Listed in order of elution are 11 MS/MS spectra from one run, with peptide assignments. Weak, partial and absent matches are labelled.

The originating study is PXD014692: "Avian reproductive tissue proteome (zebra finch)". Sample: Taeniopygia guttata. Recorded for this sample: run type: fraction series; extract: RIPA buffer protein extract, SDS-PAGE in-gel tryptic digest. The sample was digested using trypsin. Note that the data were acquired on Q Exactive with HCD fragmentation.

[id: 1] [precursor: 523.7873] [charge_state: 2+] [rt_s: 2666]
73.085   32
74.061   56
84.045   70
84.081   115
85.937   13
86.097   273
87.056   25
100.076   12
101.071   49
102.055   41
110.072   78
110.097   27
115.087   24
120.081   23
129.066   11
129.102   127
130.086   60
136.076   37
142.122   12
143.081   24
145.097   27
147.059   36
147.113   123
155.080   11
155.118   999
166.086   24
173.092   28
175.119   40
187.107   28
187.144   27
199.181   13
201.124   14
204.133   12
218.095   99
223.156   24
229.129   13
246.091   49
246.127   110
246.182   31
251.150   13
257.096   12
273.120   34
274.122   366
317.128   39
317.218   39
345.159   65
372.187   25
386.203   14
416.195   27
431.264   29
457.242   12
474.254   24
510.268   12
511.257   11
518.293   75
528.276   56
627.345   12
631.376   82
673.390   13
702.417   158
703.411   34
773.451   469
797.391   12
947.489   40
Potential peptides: unknown
Observed mass: 1045.560 Da

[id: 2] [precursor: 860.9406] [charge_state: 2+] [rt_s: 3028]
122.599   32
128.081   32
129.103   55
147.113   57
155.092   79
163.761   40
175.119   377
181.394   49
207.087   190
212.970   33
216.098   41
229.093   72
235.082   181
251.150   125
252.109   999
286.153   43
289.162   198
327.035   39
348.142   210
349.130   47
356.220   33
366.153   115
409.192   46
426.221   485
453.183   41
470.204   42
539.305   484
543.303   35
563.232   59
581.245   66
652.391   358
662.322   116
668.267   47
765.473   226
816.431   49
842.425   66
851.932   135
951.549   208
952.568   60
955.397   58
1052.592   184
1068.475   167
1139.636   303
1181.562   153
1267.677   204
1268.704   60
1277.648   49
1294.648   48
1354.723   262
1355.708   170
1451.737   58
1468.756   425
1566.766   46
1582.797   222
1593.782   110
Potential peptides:
* HNNSQSTWIIIHNR as its M+1 isotope	99%
PTMs: none | Formula: C74H114N26O22 | Cleavages seen: 13 of 13 | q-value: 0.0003 | Source protein: Cytochrome b5 (LOC100228221, A0A674HQI9) | Protein positions: 25-38 | Observed mass: 1719.867 Da (M+1 peak) | Order not shown by the fragments: none
Annotated peaks:
b2	252.11
y3	426.22
y4	539.31
y12	1468.76
y1	175.12
y5	652.39
y9	1139.64
y11	1354.72
y6	765.47
y13	1582.80
b3-H2O	348.14
y7	951.55
y10	1267.68
y2	289.16
y8	1052.59
b2-NH3	235.08
b9	1068.48
b10	1181.56
p-NH3++	851.93
int(IH)	251.15
b3	366.15
int(NN)	229.09
b5	581.25
b5-H2O	563.23
y12-NH3	1451.74
b8	955.40
b11-NH3	1277.65
b11	1294.65
b3-NH3	349.13
b6	668.27
y3-NH3	409.19
b4	453.18
int(SQ)	216.10

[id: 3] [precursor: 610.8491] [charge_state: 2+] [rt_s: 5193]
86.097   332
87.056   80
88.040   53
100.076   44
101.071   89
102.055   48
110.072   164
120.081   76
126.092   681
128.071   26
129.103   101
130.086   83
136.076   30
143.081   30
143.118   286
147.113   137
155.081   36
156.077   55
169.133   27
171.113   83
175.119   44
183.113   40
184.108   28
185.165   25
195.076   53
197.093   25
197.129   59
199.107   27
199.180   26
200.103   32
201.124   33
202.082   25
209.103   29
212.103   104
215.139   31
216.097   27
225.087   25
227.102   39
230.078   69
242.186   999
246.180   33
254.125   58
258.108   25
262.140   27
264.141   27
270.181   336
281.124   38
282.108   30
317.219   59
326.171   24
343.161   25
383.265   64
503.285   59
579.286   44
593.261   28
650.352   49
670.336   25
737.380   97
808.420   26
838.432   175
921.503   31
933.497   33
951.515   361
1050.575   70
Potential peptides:
* [Acetyl]-KVLTSFGEAVK	50%
* K[Acetyl]VLTSFGEAVK	40%
These differ only in where the modification sits.
Observed mass: 1219.684 Da
Annotated peaks (top candidate):
a2	242.19
y9	951.52
b2	270.18
Imm-L/I	86.10
a1	143.12
y8	838.43
y1	147.11
y1-H2O	129.10
y7	737.38
y1-NH3	130.09
b1	171.11
Imm-F	120.08
y10	1050.58
b3	383.27
y5	503.29
int(LT-H2O)	197.13
y3	317.22
y6	650.35
Imm-E	102.06
y9-H2O	933.50
y2	246.18
int(LT)	215.14
int(GEA)	258.11

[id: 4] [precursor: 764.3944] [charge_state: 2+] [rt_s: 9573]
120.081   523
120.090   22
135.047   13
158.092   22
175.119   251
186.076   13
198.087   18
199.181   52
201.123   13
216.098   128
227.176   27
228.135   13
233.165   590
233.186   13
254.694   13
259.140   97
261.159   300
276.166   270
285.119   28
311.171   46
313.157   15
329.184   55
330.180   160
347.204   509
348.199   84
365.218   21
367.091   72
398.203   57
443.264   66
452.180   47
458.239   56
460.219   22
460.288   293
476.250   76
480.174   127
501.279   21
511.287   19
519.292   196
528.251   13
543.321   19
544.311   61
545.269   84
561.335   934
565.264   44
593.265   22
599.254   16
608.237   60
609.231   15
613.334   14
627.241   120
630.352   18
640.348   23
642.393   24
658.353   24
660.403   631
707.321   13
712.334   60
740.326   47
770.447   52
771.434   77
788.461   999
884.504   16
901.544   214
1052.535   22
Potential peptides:
* FLSQC[Trioxidation]LQVTLATR	90%
PTMs: trioxidation on C5 | Formula: C65H110N18O22S | Cleavages seen: 10 of 12 | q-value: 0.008 | Source protein: Hemoglobin alpha, subunit D (HBAD, B5FXM1) | Protein positions: 100-112 | Observed mass: 1526.774 Da | Order not shown by the fragments: F1-L2, S3-Q4
Annotated peaks:
y7	788.46
y5	561.34
y6	660.40
a2	233.17
Imm-F	120.08
y3	347.20
b2	261.16
y4	460.29
y2	276.17
y1	175.12
y8	901.54
b3-H2O	330.18
int(SQ)	216.10
int(LSQC[Trioxidation])	480.17
b5	627.24
y2-NH3	259.14
y7-NH3	771.43
b4	476.25
int(SQC[Trioxidation])	367.09
y4-NH3	443.26
y5-NH3	544.31
a6	712.33
b4-H2O	458.24
int(LSQ)	329.18
y7-H2O	770.45
b6	740.33
int(LSQ-H2O)	311.17
y6-H2O	642.39
y1-NH3	158.09
y9	1052.54
y5-H2O	543.32
int(SQ-H2O)	198.09
b5-H2O	609.23
int(LS)	201.12
int(QV)	228.14

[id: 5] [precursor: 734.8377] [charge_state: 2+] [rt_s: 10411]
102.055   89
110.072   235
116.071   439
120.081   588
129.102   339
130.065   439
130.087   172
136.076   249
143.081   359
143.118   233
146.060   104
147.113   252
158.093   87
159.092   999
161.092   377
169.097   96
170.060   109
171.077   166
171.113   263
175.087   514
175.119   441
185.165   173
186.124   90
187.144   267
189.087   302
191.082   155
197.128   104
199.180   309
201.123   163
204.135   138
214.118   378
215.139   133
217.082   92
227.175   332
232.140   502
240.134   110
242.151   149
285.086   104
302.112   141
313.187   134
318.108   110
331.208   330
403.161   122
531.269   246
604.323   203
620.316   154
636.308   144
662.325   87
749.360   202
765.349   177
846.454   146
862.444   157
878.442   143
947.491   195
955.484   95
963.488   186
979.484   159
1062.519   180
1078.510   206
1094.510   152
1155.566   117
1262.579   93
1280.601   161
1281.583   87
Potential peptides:
* STWDTLESW[Dioxidation]VGR	85%
PTMs: dioxidation on W9 | Formula: C64H93N17O23 | Cleavages seen: 9 of 11 | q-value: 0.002 | Source protein: Transmembrane protein 109 (TMEM109, H0Z7G5) | Protein positions: 52-63 | Observed mass: 1467.661 Da | Order not shown by the fragments: S1-T2, S8-W9
Annotated peaks:
Imm-W	159.09
y2	232.14
y1	175.12
a2	161.09
y3	331.21
b2	189.09
y4-H2O	531.27
y6	765.35
b2-H2O	171.08
y8	979.48
y9	1094.51
y5	636.31
y7	878.44
int(TWD)	403.16
y10-H2O	1262.58
Imm-E	102.06
y1-NH3	158.09

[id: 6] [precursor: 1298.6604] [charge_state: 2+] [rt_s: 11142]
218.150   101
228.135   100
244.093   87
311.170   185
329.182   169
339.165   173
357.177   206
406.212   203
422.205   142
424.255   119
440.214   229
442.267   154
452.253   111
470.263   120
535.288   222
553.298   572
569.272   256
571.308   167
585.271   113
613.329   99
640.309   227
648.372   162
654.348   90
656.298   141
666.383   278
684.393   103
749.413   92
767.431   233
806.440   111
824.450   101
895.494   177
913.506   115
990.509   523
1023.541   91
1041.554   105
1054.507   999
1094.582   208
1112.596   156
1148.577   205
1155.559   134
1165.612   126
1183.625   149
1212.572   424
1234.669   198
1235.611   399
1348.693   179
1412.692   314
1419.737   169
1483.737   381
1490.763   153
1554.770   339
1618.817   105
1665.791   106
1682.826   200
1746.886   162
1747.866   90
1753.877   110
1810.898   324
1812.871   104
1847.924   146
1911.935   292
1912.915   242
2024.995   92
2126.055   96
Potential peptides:
* EGGLLTLTGAQAALSGTPGM[Oxidation]IAYGMAK as its M+1 isotope	55%
* EGGLLTLTGAQAALSGTP[Oxidation]GMIAYGMAK as its M+1 isotope	25%
* EGGLLTLTGAQAALSGTPGMIAYGM[Oxidation]AK as its M+1 isotope	15%
These differ only in where the modification sits.
Source protein: Dihydropteridine reductase (QDPR, A0A674G857) | Protein positions: 164-190 | Observed mass: 2595.306 Da (M+1 peak)
Annotated peaks (top candidate):
y10	1054.51
b6-H2O	553.30
y10-CH4SO	990.51
y12	1212.57
y13-CH4SO	1235.61
y15	1483.74
y16	1554.77
y19	1810.90
y14	1412.69
y20	1911.94
b7-H2O	666.38
y5	569.27
b8-H2O	767.43
y6	640.31
b12-H2O	1094.58
b4	357.18
y12-CH4SO	1148.58
y4	406.21
y17	1682.83
y14-CH4SO	1348.69
b10-H2O	895.49
b4-H2O	339.17
a4	329.18
y15-CH4SO	1419.74
b6	571.31
y19-CH4SO	1746.89
b12	1112.60
a5	442.27
y16-CH4SO	1490.76
b13	1183.63
y20-CH4SO	1847.92
y11	1155.56
b13-H2O	1165.61
b5	470.26
b10	913.51
b5-H2O	452.25
y18	1753.88
y17-NH3	1665.79
y17-CH4SO	1618.82
b11	1041.55
b7	684.39
b9-H2O	824.45
y2	218.15
int(GGL)	228.14
y22	2126.06
y21	2025.00
b11-H2O	1023.54
b3	244.09

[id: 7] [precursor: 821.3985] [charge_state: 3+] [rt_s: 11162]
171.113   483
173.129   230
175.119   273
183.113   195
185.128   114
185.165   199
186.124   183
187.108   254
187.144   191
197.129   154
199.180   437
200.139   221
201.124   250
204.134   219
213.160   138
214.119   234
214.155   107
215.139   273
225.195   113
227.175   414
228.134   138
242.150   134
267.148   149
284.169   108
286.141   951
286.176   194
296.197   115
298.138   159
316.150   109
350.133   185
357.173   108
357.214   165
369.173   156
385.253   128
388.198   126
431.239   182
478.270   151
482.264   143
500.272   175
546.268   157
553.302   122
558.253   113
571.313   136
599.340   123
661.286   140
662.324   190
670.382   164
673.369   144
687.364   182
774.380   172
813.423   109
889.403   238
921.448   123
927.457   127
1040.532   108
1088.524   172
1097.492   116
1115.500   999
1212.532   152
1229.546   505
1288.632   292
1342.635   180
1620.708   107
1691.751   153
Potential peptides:
* VADVTLAVADYINPEDLDDFHK as its M+2 isotope	99%
PTMs: none | Formula: C110H166N26O38 | Cleavages seen: 15 of 21 | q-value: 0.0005 | Source protein: Proteasome inhibitor PI31 subunit (PSMF1, H0Z938) | Protein positions: 231-252 | Observed mass: 2461.174 Da (M+2 peak) | Order not shown by the fragments: V1-A2, V4-L6, D10-Y11, P14-E15, H21-K22
Annotated peaks:
y9	1115.50
b3	286.14
y10	1229.55
b2	171.11
y7	889.40
int(TLA)	286.18
int(ADY)	350.13
y3	431.24
y11	1342.64
y6	774.38
b7	670.38
int(DVT-H2O)	298.14
y4	546.27
y14	1691.75
y10-NH3	1212.53
y2-NH3	267.15
y5	661.29
int(AVA)	242.15
b6	599.34
y9-H2O	1097.49
y9++	558.25
int(DVT)	316.15
y2	284.17
y13	1620.71

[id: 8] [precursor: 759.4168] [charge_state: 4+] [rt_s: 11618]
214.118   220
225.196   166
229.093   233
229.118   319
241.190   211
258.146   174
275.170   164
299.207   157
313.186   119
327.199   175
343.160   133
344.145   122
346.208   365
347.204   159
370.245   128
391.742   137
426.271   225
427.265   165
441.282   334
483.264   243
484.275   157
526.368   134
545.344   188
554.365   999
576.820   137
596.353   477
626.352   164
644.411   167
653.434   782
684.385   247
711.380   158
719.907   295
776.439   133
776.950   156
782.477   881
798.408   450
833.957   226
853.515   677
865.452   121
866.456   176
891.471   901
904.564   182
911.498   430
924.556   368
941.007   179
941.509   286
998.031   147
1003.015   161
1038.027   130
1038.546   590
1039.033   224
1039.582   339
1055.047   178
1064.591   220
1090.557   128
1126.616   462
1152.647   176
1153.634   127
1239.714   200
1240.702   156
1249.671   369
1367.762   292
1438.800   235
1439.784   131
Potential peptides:
* KVAAALVEAANNVDDLAGALSKLSDLHAQK as its M+2 isotope	99%
PTMs: none | Formula: C131H222N38O44 | Cleavages seen: 25 of 29 | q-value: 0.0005 | Observed mass: 3033.638 Da (M+2 peak) | Order not shown by the fragments: K1-A3, G18-A19, Q29-K30
Annotated peaks:
b6	554.37
y17++	891.47
b8	782.48
b7	653.43
b9	853.52
y5	596.35
y10	1126.62
y7	798.41
y8	911.50
b10	924.56
y3	346.21
y9	1039.58
b5	441.28
int(VE)	229.12
y14++	719.91
y13	1367.76
y18++ isotope	941.51
y13++	684.39
y4	483.26
y14	1438.80
int(NN)	229.09
y16++	833.96
int(NV)	214.12
y11	1239.71
y18++	941.01
y20++	1055.05
b12	1152.65
y2-NH3	258.15
b9++	427.27
y2	275.17
b13++	626.35
y9+++	347.20
y6	711.38
b3	299.21
y19++	998.03
b8++	391.74
b12++	576.82
a6	526.37
y15++	776.44
b4	370.25
y21++	1090.56
int(DDL)	344.15
int(VAAA)	313.19

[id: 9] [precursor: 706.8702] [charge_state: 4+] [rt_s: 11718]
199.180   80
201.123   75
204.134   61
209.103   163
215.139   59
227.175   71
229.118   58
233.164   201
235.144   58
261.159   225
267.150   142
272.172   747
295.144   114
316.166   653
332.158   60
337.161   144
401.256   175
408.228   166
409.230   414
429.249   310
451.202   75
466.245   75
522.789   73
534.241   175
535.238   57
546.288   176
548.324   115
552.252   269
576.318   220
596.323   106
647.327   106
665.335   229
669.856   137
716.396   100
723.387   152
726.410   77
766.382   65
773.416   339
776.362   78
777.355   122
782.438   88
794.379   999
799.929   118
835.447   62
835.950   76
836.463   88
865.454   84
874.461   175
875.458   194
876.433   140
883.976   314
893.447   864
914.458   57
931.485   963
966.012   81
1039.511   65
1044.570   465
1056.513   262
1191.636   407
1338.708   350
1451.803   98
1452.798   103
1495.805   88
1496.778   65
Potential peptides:
* AHQNTLEVYPAFLFFLGTGGLHHPR as its M+2 isotope	99%
PTMs: none | Formula: C133H192N36O33 | Cleavages seen: 20 of 24 | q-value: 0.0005 | Source protein: Glutathione S-transferase 3, mitochondrial (MGST3, B5FYR4) | Protein positions: 60-84 | Observed mass: 2823.452 Da (M+2 peak) | Order not shown by the fragments: A1-H2, F12-L13, G20-L21, P24-R25
Annotated peaks:
b7	794.38
y9	931.49
b8	893.45
y2	272.17
int(PAF)	316.17
y10	1044.57
y3	409.23
y11	1191.64
y12	1338.71
y7	773.42
y16++	883.98
int(PAFL)	429.25
b5	552.25
b9	1056.51
b6	665.34
int(FL)	261.16
int(PAFLF)	576.32
int(FL-CO)	233.16
y16-NH3++	875.46
y4	546.29
y8	874.46
b5-H2O	534.24
int(FLF)	408.23
b2	209.10
int(PAFLFF)	723.39
b3	337.16
int(FF-CO)	267.15
y12++	669.86
b7-NH3	777.36
y14++	799.93
int(FF)	295.14
y11++	596.32
b6-H2O	647.33
y6	716.40
a8	865.45
b7-H2O	776.36
y15++ isotope	835.95
y9++	466.25
b4	451.20
int(EV-CO)	201.12
y10++	522.79
a7	766.38
y15++	835.45
int(YPA)	332.16
int(TL)	215.14
int(EV)	229.12
y9-NH3	914.46

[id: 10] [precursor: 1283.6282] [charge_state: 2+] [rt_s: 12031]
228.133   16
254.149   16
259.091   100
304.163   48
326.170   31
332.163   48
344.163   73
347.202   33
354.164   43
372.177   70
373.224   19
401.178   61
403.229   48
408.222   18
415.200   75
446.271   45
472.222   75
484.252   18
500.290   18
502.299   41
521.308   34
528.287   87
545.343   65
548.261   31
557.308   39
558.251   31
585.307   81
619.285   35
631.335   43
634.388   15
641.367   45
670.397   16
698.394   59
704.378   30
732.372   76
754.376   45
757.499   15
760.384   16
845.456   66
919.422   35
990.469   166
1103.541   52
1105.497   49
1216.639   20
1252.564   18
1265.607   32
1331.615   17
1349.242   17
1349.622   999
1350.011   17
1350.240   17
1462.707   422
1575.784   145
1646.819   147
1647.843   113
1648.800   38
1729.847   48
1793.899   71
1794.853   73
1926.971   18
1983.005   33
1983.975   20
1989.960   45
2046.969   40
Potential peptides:
* EEIFGPVM[Oxidation]AILPFDTEEEVVER as its M+1 isotope	99%
PTMs: oxidation on M8 | Formula: C115H177N25O39S | Cleavages seen: 16 of 21 | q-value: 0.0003 | Source protein: Aldehyde dehydrogenase 9 family member A1 (ALDH9A1, H1A3Y9) | Protein positions: 417-438 | Observed mass: 2565.242 Da (M+1 peak) | Order not shown by the fragments: P6-M8, T15-E16, E21-R22
Annotated peaks:
y11	1349.62
y12	1462.71
b9	990.47
y14	1646.82
b14	1575.78
b2	259.09
int(PVM[Oxidation]AI)	528.29
int(PVM[Oxidation]A)	415.20
int(PVM[Oxidation])	344.16
b3	372.18
b10	1103.54
y9	1105.50
y3	403.23
y2	304.16
int(M[Oxidation]AI)	332.16
int(PVM[Oxidation]AIL)	641.37
b7-H2O	754.38
y17	1989.96
y5	631.34
b3-H2O	354.16
y4	502.30
y18	2046.97
b8	919.42
y18-CH4SO	1983.01
b5-H2O	558.25
b11	1216.64
y10	1252.56
y11-H2O	1331.62
int(GPV)	254.15
y6	760.38

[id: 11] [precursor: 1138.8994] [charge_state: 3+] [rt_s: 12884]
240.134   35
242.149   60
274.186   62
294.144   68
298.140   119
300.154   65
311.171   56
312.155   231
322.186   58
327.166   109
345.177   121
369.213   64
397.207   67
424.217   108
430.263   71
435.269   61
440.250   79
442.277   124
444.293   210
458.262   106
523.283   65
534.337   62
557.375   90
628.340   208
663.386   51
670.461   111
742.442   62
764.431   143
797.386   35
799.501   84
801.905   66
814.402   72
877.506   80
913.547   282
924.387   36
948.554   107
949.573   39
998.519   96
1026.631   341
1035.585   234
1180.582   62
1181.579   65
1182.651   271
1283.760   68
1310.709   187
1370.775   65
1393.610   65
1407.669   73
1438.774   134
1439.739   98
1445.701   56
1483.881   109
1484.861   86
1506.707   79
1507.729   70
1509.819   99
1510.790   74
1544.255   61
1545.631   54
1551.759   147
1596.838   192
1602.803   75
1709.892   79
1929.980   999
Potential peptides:
* DPVPEAVSGDMHNLNQLSAQQFSALTEVLFR as its M+1 isotope	98%
PTMs: none | Formula: C149H233N41O49S | Cleavages seen: 15 of 30 | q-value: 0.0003 | Source protein: COMM domain containing 7 (COMMD7, A0A674HE73) | Protein positions: 32-62 | Observed mass: 3413.676 Da (M+1 peak) | Order not shown by the fragments: D1-V3, P4-Q16, F30-R31
Annotated peaks:
y10	1182.65
y9	1035.59
b3	312.16
y14	1596.84
y11	1310.71
y28++	1551.76
y6	764.43
y12	1438.77
int(PEA)	298.14
y8	948.55
y13	1509.82
y7	877.51
y15	1709.89
y7-H2O++	430.26
b3-H2O	294.14
int(VPEA)	397.21
int(EAV)	300.15
y4	534.34
y3	435.27
y2	322.19
y5	663.39